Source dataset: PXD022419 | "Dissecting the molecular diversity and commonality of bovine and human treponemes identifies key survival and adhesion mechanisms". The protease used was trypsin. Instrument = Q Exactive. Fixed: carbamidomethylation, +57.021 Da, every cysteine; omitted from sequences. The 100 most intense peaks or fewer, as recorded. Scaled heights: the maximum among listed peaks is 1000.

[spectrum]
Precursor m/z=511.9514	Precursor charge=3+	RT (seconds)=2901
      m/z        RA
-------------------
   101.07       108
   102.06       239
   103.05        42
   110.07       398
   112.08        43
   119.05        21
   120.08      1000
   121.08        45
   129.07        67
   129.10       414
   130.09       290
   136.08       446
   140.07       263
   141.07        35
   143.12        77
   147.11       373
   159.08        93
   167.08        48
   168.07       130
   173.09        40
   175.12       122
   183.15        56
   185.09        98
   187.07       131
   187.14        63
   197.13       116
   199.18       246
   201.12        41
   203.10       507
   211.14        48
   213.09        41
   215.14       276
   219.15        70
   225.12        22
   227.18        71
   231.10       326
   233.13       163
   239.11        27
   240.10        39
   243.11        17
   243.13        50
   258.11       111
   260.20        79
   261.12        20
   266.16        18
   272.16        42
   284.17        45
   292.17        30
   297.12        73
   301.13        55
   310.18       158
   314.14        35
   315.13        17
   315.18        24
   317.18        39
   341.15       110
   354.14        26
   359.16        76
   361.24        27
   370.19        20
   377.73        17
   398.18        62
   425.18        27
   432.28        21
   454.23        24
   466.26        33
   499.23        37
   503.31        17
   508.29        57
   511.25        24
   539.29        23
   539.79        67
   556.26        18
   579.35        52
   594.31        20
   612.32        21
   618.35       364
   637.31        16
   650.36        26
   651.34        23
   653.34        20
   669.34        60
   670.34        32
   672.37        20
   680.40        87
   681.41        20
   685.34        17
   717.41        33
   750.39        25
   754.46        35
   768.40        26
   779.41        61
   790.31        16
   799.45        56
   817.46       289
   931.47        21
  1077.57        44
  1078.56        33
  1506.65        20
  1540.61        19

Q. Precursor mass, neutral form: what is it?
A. (m/z − 1.00728) × 3 = 1532.832 Da.

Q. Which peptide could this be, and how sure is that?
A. TEILPYHTLGVYK (prob. 0.99)

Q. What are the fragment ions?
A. 102.06 (imm. E), 110.07 (imm. H), 129.10 (y1-H2O), 130.09 (y1-NH3), 136.08 (imm. Y), 147.11 (y1), 203.10 (a2), 213.09 (b2-H2O), 225.12 (y4-NH3²⁺), 231.10 (b2), 272.16 (internal TLG), 292.17 (y2-H2O), 310.18 (y2), 398.18 (internal PYH), 466.26 (y4), 499.23 (internal PYHT), 539.29 (y9²⁺), 579.35 (y5), 612.32 (internal PYHTL), 669.34 (internal PYHTLG), 670.34 (internal PYHTLG 13C), 680.40 (y6), 799.45 (y7-H2O), 817.46 (y7), 1077.57 (y9)

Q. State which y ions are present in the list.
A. y1, y2, y4, y5, y6, y7 and y9.